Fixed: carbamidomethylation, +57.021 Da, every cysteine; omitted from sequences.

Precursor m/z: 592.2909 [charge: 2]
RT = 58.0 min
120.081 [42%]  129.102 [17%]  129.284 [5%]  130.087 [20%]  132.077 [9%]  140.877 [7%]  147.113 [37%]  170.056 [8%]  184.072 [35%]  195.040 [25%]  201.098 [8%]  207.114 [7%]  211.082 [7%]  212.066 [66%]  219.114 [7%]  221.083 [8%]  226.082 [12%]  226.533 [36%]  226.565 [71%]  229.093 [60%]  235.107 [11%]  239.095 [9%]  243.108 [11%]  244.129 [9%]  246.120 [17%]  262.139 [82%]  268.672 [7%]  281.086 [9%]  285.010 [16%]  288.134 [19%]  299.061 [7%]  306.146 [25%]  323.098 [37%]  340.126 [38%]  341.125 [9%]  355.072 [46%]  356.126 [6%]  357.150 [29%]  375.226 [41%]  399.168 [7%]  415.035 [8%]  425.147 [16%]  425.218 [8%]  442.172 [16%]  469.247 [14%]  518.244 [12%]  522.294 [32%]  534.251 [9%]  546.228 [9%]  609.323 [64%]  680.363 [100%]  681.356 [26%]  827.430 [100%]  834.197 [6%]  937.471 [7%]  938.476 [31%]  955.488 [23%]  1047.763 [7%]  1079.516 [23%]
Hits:
* NNQFASFIDK - high
Mods: none; Elemental formula: C53H78N14O17; Calculated monoisotopic mass: 1182.5669 Da; Bond coverage: 8 of 9; Protein: Keratin, type II cytoskeletal 1 (KRT1, P04264); Protein positions: 188-197; Order taken from the database: none
What each peak is:
y7	827.430
y6	680.363
y2	262.139
b2-NH3	212.066
y5	609.323
b2	229.093
imm(F)	120.081
y3	375.226
b3-NH3	340.126
y1	147.113
y4	522.294
b3	357.150
int. FAS	306.146
y8	955.488
y1-NH3	130.087
int. FAS-H2O	288.134
y1-H2O	129.102
y8-H2O²⁺	469.247
int. NQ	243.108
int. SF	235.107
y2-H2O	244.129
a2	201.098
int. SF-CO	207.114
b2-H2O	211.082
y8-H2O	937.471
int. FA	219.114

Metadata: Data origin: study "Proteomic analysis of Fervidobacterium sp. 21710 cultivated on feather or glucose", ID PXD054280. The sample: organism: Fervidobacterium sp; strain: DSM 21710; genome: CP126500. Digestion of the proteins employed trypsin. Acquired on Orbitrap Exploris 480.